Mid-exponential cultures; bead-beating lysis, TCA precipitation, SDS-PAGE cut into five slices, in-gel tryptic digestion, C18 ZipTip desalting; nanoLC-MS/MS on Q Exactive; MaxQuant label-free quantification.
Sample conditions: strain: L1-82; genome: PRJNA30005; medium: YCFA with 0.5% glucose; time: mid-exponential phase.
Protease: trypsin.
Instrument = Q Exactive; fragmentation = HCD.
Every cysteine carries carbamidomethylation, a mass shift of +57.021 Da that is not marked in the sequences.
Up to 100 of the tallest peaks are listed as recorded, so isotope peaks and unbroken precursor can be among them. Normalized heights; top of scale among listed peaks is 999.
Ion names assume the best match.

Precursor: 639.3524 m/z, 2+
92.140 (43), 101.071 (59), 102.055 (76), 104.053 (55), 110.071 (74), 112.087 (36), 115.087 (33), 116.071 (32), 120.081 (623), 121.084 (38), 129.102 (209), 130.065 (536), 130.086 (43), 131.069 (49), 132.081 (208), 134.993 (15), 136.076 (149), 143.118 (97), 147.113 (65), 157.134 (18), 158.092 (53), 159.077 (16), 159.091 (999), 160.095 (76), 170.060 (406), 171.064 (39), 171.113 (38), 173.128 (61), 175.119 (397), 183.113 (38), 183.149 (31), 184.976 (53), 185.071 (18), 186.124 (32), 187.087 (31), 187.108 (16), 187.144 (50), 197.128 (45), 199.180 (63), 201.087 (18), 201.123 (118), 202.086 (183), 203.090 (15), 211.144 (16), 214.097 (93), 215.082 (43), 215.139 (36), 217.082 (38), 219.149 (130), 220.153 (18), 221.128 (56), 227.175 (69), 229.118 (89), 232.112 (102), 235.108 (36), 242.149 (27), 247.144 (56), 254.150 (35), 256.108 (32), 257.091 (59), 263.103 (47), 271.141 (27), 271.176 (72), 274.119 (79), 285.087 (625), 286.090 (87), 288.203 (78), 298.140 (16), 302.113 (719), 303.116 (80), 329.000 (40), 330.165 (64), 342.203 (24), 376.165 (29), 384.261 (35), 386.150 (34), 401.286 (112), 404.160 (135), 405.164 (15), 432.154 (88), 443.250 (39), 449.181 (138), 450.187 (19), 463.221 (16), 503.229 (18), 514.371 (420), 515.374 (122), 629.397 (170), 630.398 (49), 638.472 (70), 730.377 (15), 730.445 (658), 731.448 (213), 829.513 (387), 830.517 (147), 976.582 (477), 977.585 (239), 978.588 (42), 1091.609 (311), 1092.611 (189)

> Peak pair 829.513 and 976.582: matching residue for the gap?
Taking the difference yields 147.069, in agreement with phenylalanine (F), residue mass 147.068.

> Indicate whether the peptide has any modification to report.
No modification to report.

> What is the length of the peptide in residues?
A total of 10 residues.

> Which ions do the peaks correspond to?
imm R-NH3 (112.09); imm F (120.08); imm F M+1 (121.08); y(1)-NH3 (158.09); imm W (159.09); imm W M+1 (160.10); VT-CO internal (173.13); y(1) (175.12); VT-H2O internal (183.11); IL-CO internal (199.18); VT internal (201.12); TD internal (217.08); FV-CO internal (219.15); FV-CO internal M+1 (220.15); IL internal (227.18); DI internal (229.12); DF-CO internal (235.11); FV internal (247.14); DF internal (263.10); y(2)-NH3 (271.18); a(2) (274.12); y(2) (288.20); b(2) (302.11); b(2) M+1 (303.12); TDI internal (330.17); DIL internal (342.20); y(3)-NH3 (384.26); y(3) (401.29); TDIL internal (443.25); b(3) (449.18); b(3) M+1 (450.19); DFVT internal (463.22); y(4) (514.37); y(4) M+1 (515.37); y(5) (629.40); y(5) M+1 (630.40); y(6) (730.45); y(6) M+1 (731.45); y(7) (829.51); y(7) M+1 (830.52); y(8) (976.58); y(8) M+1 (977.59); y(8) M+2 (978.59); y(9) (1091.61); y(9) M+1 (1092.61)

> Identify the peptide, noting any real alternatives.
WDFVTDILIR (confident)